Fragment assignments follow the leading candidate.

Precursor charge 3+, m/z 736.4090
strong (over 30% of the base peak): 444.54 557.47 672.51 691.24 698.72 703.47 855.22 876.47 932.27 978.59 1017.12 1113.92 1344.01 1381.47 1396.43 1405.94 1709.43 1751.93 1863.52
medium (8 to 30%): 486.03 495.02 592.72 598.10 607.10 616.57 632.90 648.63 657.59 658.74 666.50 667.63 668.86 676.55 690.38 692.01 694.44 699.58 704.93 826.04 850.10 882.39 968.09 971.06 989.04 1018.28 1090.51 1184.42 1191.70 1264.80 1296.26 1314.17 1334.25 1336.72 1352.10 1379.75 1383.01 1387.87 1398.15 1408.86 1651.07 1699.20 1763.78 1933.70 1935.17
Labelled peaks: y4 at 444.54; y5 at 557.47; y6 at 672.51; y8 at 876.47; y10 at 1090.51; y11 at 1191.70; b12(2+) at 666.50; b15 at 1651.07; b15(2+) at 826.04; b16(2+) at 882.39; b17(2+) at 932.27; b19(2+) at 1017.12; b12-18(2+) at 657.59
Ranked matches:
1. EIKDGKM[+15.9949]VVTLTFGDIVAVR	very strong, 99%
Modifications: oxidation on M7; Molecular formula: C98H167N25O30S; Precursor mass error: +0.9 ppm; Cleavages seen: 8 of 19; Protein match: Fatty acid-binding protein, brain (Fabp7, P51880); Protein positions: 108-127; Species: Mus musculus; Residues whose order the peaks leave open: E1-V9, L11-T12, F13-G14, A18-V19

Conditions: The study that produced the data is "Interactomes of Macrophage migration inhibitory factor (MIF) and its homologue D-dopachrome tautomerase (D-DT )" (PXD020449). The analysed material came from Mus musculus. Sample details: strain: NIH 3T3; material: fibroblast cell lysate; extract: streptavidin pull-down of biotinylated proteins, SDS-PAGE gel slices. Digested with trypsin. Low-resolution MS/MS; allow 0.5 m/z on fragment masses.